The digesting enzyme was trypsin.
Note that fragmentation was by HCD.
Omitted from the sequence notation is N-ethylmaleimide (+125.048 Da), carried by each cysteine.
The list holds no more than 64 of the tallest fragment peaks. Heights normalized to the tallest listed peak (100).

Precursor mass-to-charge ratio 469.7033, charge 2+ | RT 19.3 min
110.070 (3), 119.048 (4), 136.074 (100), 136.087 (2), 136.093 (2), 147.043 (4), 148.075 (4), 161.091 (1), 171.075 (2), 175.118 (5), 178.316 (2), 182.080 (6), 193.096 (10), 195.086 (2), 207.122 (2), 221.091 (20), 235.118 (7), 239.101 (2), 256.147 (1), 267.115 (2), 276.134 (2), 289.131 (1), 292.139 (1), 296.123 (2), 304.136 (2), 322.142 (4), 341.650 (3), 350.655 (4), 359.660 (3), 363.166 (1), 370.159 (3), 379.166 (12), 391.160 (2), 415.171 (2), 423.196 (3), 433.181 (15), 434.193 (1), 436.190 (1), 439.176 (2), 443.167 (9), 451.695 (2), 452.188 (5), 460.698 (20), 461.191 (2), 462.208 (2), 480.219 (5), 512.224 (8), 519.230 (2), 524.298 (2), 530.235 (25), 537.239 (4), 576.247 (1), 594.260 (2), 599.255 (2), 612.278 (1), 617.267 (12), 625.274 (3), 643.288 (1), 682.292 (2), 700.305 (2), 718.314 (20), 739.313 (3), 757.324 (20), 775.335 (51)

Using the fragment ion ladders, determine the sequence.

With a charge of 2+, the precursor at m/z 469.7033 amounts to 937.392 Da as a neutral molecule.

Stepping through the y ions from the C-terminus, beginning from water plus a proton (19.018):
y1 182.080: +163.062 = Y
y2 239.101: +57.021 = G
y3 296.123: +57.022 = G
y4 433.181: +137.058 = H
y5 530.235: +97.054 = P
y6 617.267: +87.032 = S
y7 718.314: +101.047 = T
y8 775.335: +57.021 = G
MH+ exceeds the last y ion by 163.06, corresponding to Y

b ions read from the N-terminal end; the starting point is a proton (1.007):
b2 221.091: +220.084 = a mass that would fit G + Y
b3 322.142: +101.051 = T
b 643.288: +321.146 = a stretch that the mass alone does not identify
b 700.305: +57.017 = G
b 757.324: +57.019 = G
Remaining mass between the last b ion and MH+ - H2O: 163.06 = Y

The peptide that matches is YGTSPHGGY, with a calculated mass of 937.393 Da.

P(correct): 0.99
Identified fragments: 136.07 immonium Y, 775.34 y8, 530.24 y5, 221.09 b2, 718.31 y7, 460.70 precursor-H2O++, 757.32 b8, 433.18 y4, 379.17 b8++, 617.27 y6, 193.10 a2, 235.12 int PH, 182.08 y1, 322.14 b3, 350.66 b7++, 370.16 b8-H2O++, 341.65 b7-H2O++, 739.31 b8-H2O, 423.20 int TSPH, 110.07 immonium H, 625.27 b6-H2O, 359.66 y7++, 296.12 y3, 391.16 b4-H2O, 700.31 b7, 195.09 int HG, 239.10 y2, 599.26 y6-H2O, 415.17 y4-H2O, 682.29 b7-H2O, 207.12 int PH-CO, 461.19 precursor-NH3++, 292.14 int PHG, 643.29 b6